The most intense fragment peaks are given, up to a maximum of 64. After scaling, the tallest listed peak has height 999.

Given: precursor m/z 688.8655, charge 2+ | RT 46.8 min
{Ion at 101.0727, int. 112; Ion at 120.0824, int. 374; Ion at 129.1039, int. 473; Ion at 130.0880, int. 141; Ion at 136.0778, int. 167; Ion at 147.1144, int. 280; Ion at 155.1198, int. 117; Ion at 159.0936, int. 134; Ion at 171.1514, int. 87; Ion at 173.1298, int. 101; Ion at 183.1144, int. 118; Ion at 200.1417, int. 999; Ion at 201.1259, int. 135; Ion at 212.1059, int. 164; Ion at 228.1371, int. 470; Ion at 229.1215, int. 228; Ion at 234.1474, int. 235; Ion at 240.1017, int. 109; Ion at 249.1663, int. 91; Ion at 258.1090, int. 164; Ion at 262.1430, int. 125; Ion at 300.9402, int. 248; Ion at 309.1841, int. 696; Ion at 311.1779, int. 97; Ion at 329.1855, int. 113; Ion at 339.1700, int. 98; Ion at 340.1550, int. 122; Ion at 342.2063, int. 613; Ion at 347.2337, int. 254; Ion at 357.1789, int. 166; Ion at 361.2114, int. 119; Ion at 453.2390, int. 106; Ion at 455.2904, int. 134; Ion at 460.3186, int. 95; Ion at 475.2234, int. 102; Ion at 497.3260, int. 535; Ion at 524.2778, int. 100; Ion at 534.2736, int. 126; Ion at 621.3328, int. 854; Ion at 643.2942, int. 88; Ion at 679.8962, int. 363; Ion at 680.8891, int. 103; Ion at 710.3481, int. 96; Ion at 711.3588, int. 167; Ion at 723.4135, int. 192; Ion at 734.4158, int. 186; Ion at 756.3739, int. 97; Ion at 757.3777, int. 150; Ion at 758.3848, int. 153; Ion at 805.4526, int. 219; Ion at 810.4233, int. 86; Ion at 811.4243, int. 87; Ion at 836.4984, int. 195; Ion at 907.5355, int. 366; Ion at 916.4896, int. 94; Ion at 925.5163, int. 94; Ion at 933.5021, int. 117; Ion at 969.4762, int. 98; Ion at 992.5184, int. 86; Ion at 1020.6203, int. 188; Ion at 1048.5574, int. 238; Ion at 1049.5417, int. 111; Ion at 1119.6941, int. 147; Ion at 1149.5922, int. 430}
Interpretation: NLTDQALPYVDK
P(correct): 99%
Modified residues: none
Backbone bonds with an ion: 9 of 11
Measured neutral mass: 1375.716 Da
Fragment assignments: Q immonium = 101.0727, y1-H2O = 129.1039, y1-NH3 = 130.0880, Y immonium = 136.0778, y1 = 147.1144, a2 = 200.1417, b2 = 228.1371, y2 = 262.1430, b3-H2O = 311.1779, b3 = 329.1855, y3 = 361.2114, int. PYVD = 475.2234, y4 = 524.2778, y5 = 621.3328, y6 = 734.4158, y7 = 805.4526, y8-NH3 = 916.4896, y10 = 1149.5922

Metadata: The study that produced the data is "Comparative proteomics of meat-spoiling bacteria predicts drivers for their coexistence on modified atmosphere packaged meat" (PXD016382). Sample details: material: bacterial cells; medium: meat simulation medium; time: exponential growth phase. Digestion of the proteins employed trypsin. MS instrument: Q Exactive HF-X | fragmentation: HCD.